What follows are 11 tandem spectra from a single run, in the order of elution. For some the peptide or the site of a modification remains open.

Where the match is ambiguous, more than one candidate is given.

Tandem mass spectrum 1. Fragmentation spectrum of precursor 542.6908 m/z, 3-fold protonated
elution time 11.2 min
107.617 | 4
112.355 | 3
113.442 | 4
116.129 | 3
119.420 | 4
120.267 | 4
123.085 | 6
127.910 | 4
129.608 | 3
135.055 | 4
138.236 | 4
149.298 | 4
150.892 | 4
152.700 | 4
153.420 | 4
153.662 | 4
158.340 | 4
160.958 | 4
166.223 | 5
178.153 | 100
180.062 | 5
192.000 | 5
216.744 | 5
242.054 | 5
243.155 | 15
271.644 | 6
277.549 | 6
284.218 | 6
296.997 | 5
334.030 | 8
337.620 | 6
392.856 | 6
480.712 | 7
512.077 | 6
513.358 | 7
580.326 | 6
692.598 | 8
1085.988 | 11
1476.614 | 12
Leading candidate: no confident match
Precursor neutral mass: 1625.051 Da

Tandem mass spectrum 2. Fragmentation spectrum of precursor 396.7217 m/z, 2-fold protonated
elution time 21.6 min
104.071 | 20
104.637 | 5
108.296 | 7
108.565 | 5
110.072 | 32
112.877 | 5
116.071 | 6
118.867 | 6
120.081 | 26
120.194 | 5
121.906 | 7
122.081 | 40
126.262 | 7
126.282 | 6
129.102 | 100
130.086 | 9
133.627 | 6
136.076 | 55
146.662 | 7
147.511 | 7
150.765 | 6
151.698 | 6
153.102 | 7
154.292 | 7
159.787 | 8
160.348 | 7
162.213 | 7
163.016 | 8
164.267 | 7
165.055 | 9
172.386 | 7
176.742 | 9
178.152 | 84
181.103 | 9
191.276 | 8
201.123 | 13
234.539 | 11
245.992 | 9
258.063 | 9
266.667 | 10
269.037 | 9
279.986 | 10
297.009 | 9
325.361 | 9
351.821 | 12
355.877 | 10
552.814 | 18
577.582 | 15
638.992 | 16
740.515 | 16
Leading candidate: no reliable match
Precursor neutral mass: 791.429 Da

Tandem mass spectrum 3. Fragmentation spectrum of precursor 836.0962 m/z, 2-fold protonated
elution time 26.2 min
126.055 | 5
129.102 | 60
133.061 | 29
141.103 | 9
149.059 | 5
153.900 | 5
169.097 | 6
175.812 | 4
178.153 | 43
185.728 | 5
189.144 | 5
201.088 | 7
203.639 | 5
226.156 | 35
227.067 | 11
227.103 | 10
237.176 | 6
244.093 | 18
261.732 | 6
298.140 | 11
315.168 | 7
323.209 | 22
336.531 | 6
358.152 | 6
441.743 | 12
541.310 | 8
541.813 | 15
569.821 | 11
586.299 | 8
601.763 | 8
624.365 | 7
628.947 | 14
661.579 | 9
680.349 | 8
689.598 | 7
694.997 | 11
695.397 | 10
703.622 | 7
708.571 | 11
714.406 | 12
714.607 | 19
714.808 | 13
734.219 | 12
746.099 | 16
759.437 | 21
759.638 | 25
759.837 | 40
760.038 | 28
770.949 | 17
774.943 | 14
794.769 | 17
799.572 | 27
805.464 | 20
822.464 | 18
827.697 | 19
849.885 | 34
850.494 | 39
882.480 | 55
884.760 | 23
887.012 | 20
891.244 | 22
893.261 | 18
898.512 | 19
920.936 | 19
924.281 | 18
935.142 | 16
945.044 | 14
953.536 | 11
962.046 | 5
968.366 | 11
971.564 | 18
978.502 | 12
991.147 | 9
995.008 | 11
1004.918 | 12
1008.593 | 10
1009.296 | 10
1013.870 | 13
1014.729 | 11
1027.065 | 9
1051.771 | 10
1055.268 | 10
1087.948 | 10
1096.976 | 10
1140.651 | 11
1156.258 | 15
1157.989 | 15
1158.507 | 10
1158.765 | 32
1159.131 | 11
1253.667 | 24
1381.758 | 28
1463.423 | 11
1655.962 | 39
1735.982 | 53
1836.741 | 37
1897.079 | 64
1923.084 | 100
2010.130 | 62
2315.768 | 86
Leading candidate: not identified
Precursor neutral mass: 1670.178 Da

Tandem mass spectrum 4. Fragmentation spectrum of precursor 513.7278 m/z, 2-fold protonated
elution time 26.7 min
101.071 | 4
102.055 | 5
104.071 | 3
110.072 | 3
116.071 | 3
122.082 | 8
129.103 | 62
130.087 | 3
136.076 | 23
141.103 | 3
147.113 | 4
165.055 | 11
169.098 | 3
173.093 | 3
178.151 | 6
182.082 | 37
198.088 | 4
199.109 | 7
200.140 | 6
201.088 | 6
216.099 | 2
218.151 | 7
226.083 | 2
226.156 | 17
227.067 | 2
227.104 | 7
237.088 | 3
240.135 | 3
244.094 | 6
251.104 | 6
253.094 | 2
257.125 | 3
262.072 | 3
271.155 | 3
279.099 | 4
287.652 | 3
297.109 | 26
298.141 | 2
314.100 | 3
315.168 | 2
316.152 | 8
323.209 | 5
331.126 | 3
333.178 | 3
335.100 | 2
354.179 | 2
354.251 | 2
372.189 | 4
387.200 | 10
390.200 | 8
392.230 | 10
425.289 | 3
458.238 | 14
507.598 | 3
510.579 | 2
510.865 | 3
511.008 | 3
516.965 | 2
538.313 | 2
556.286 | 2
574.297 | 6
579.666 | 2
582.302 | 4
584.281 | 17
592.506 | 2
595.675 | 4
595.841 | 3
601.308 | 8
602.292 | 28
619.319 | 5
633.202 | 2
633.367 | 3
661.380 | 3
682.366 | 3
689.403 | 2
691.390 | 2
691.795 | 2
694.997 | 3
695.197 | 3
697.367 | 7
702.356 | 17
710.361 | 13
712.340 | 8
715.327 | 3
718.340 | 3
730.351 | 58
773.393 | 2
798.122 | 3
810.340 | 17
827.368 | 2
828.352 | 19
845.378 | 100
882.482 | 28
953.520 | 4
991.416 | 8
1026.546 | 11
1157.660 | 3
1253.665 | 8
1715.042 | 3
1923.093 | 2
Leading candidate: RTEAGSQDY, probability 90%
Mods: none
Protein: Nonsense-mediated mRNA decay factor SMG8 (SMG8, Q8ND04)
Precursor neutral mass: 1025.441 Da
Order taken from the database: R1-E3, G5-S6
Peaks accounted for:
y1 182.08
y2 297.11
b3 387.20
b4 458.24
b6 602.29
b7 730.35
b8 845.38
y2-H2O 279.10
b6-H2O 584.28
b7-H2O 712.34
b8-H2O 827.37
b8-NH3 828.35
a6 574.30
a7 702.36
int EA-CO 173.09
int SQ-H2O 198.09
int EA 201.09
int SQ 216.10
int QD 244.09
int SQD 331.13
Imm-Q 101.07
Imm-E 102.06
Imm-Y 136.08

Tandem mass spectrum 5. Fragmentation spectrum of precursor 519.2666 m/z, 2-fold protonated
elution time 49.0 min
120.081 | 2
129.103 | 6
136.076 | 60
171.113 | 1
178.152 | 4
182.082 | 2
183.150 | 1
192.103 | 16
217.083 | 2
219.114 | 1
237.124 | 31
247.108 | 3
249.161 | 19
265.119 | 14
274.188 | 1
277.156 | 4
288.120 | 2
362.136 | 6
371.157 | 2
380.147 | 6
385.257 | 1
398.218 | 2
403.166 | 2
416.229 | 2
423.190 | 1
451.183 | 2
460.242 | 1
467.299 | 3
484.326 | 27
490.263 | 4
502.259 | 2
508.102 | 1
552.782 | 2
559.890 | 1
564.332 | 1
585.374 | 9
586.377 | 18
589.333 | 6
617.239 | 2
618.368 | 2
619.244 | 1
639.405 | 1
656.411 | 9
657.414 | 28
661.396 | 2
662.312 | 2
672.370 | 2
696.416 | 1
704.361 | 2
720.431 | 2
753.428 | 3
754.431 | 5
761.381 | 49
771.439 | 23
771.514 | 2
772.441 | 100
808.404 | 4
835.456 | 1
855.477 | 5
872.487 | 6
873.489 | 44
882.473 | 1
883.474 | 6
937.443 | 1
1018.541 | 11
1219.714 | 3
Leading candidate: YLGDVSERV, probability 95%
Mods: none
Protein: Coatomer subunit alpha (COPA, P53621)
Precursor neutral mass: 1036.519 Da
Order taken from the database: Y1-L2, S6-E7, R8-V9
Peaks accounted for:
y2 274.19
y4 490.26
y5 589.33
y6 704.36
y7 761.38
b2 277.16
y4-NH3++ 237.12
a2 249.16
Imm-Y 136.08
Another precursor seems to contribute: YTDATPLRV [z=2] - b2 265.12, b3 380.15, b4 451.18, y4 484.33, y5 585.37, y6 656.41, y7 771.44, y8 872.49

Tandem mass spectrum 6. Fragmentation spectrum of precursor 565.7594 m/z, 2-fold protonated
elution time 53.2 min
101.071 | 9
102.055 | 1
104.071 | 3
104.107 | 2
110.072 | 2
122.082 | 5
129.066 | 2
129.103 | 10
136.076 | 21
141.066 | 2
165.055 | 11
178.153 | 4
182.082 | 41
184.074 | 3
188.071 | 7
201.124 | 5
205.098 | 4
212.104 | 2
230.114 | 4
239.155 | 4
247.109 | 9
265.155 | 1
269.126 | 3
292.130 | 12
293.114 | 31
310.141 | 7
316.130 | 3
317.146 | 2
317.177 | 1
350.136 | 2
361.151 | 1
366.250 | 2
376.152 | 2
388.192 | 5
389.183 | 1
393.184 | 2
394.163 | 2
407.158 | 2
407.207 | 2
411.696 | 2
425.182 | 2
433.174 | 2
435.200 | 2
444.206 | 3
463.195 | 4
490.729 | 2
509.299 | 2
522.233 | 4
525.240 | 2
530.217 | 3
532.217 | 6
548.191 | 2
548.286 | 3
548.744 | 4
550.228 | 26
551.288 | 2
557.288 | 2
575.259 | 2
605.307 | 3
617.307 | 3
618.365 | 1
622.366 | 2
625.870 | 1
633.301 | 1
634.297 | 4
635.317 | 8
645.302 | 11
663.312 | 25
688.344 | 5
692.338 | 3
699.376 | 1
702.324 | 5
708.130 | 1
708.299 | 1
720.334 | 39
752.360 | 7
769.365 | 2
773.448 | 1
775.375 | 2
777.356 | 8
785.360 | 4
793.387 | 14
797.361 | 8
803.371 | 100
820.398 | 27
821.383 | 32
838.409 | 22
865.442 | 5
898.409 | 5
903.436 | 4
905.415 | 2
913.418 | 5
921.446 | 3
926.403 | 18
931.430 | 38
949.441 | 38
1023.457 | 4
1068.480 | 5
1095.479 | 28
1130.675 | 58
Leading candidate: none found
Precursor neutral mass: 1129.504 Da

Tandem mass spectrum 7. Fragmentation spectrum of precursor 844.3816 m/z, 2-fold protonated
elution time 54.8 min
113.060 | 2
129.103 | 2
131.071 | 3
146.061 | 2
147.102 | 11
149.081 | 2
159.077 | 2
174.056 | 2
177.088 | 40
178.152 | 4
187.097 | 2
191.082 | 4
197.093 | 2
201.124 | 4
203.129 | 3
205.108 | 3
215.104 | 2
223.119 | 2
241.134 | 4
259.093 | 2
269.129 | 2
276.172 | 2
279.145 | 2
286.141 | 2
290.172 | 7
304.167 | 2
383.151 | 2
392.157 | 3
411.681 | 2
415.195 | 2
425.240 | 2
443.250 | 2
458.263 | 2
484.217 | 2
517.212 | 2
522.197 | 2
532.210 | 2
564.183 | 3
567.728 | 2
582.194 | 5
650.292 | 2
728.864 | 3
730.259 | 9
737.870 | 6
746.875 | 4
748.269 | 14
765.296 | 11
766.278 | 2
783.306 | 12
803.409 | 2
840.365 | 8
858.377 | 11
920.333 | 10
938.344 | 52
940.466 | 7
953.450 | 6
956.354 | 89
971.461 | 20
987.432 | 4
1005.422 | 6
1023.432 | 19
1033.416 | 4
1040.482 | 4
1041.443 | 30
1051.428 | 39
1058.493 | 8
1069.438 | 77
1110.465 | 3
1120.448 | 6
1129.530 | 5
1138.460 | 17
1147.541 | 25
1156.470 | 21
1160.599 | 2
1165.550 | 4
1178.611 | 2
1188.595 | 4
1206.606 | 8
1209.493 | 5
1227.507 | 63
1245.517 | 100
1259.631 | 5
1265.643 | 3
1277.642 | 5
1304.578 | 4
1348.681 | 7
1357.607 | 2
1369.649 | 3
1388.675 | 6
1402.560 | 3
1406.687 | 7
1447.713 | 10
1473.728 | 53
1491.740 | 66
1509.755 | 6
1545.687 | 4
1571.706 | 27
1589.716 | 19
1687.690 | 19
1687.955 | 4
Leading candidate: unassigned
Precursor neutral mass: 1686.749 Da

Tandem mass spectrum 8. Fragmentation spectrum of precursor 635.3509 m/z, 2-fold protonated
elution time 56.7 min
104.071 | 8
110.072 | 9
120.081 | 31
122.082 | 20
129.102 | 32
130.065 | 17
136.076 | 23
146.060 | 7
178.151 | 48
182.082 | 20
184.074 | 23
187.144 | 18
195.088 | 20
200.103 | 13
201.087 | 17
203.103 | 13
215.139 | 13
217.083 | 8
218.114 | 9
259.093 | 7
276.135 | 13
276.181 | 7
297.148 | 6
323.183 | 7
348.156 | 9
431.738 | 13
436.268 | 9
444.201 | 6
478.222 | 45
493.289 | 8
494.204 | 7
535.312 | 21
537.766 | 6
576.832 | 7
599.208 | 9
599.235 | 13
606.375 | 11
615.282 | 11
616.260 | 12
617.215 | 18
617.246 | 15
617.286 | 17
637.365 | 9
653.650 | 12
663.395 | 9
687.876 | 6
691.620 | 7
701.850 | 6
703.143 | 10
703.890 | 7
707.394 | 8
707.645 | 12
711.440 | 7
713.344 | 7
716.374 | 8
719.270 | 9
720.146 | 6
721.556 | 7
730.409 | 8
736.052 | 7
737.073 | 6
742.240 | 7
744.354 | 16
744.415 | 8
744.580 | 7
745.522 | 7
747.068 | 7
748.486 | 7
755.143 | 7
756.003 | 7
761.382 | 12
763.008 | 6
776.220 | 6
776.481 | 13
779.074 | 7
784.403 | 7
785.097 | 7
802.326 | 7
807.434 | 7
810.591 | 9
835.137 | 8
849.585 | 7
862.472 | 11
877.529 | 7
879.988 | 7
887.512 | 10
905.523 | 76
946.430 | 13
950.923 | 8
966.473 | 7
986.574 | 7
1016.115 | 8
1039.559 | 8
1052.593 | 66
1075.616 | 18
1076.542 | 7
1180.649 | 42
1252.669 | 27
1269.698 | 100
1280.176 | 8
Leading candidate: GHKLGLGLEFQA, probability 99%
Mods: none
Protein: Non-selective voltage-gated ion channel VDAC1 (VDAC1, P21796)
Precursor neutral mass: 1268.687 Da
Order taken from the database: G1-H2
Peaks accounted for:
y2 218.11
y10 1075.62
b2 195.09
b3 323.18
b4 436.27
b5 493.29
b6 606.38
b7 663.40
b8 776.48
b9 905.52
b10 1052.59
b11 1180.65
y2-H2O 200.10
y2-NH3 201.09
y3-NH3 348.16
b9-H2O 887.51
a8 748.49
a9 877.53
precursor 1269.70
Imm-H 110.07
Imm-F 120.08

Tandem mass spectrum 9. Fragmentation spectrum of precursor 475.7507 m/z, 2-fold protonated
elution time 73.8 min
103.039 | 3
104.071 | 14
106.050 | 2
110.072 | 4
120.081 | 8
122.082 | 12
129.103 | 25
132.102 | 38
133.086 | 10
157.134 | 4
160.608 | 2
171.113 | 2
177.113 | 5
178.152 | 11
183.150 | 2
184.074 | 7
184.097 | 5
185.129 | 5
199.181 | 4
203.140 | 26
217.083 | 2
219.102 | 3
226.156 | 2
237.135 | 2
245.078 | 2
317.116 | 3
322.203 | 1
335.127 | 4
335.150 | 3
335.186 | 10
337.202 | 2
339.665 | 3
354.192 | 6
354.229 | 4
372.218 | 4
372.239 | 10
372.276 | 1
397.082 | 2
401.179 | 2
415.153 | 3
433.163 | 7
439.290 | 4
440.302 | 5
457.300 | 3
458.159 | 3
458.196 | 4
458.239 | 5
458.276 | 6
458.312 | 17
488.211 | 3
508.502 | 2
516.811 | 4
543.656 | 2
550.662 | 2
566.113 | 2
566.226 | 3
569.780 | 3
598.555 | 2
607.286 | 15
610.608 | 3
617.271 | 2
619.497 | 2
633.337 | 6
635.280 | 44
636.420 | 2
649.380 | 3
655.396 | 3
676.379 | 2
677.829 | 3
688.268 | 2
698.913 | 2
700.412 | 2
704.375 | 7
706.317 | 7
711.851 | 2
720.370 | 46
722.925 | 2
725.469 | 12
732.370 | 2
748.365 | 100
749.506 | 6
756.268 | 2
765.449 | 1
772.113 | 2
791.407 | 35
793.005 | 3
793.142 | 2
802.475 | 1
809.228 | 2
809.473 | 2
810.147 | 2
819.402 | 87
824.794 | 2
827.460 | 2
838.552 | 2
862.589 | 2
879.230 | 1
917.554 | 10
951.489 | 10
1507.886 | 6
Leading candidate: DERSFLAL, probability 90%
Mods: none
Protein: Ubiquitin carboxyl-terminal hydrolase 15 (USP15, Q9Y4E8)
Precursor neutral mass: 949.487 Da
Order taken from the database: D1-E2
Peaks accounted for:
y1 132.10
y2 203.14
b2 245.08
b3 401.18
b4 488.21
b5 635.28
b6 748.37
b7 819.40
y2-H2O 185.13
b5-H2O 617.27
a2 217.08
a5 607.29
a6 720.37
a7 791.41
Imm-F 120.08

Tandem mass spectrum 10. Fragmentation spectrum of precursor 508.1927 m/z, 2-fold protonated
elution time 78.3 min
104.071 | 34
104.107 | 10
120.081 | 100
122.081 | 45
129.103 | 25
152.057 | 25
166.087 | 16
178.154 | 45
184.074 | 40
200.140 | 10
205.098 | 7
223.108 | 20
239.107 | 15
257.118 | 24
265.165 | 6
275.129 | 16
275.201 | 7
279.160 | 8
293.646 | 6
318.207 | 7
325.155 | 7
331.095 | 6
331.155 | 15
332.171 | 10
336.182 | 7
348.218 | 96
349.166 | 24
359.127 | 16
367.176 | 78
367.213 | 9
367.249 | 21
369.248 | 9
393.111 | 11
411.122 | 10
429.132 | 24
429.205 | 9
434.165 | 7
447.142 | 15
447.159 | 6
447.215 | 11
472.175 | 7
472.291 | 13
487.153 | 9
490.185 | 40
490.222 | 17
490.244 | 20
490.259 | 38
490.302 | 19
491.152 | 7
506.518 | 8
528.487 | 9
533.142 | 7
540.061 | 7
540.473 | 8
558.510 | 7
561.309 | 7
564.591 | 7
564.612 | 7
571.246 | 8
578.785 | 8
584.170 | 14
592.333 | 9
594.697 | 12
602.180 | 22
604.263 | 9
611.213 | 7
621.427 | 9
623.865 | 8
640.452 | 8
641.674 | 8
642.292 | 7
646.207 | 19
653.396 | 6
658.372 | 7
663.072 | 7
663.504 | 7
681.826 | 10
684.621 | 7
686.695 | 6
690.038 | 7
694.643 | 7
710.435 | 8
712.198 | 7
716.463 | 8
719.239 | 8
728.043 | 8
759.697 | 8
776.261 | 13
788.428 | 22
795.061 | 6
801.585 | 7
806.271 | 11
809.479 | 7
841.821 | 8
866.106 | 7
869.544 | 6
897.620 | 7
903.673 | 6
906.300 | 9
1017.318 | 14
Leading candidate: no confident match
Precursor neutral mass: 1014.371 Da

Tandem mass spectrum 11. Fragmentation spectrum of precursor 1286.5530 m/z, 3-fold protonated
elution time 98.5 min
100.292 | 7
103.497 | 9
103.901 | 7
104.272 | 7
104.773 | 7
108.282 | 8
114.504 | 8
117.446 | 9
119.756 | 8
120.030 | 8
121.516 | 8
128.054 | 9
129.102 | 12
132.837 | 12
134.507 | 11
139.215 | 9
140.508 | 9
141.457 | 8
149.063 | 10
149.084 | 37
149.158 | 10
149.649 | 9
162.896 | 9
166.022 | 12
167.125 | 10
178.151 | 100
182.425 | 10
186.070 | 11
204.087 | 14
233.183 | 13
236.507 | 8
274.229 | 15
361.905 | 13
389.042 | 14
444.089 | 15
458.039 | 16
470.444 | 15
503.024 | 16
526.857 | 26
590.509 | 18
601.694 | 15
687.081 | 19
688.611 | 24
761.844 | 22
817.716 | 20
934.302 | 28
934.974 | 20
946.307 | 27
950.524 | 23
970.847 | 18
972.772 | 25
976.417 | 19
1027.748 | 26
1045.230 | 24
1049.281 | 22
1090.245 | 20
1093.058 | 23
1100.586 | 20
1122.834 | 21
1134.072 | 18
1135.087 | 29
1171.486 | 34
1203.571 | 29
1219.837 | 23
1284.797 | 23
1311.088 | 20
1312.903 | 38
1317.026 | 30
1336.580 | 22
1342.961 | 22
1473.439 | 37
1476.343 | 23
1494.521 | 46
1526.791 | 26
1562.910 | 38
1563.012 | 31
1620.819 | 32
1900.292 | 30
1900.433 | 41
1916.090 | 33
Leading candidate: unassigned
Precursor neutral mass: 3856.637 Da

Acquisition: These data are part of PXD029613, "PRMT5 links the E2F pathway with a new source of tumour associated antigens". The sample is from Homo sapiens. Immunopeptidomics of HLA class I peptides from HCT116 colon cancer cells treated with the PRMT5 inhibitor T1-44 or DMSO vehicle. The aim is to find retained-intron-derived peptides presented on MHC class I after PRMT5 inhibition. Sample conditions: strain: HCT116; material: colon cancer cells. Digestion protocol: none (no protease). What were the spectra measured on? Orbitrap Fusion Lumos.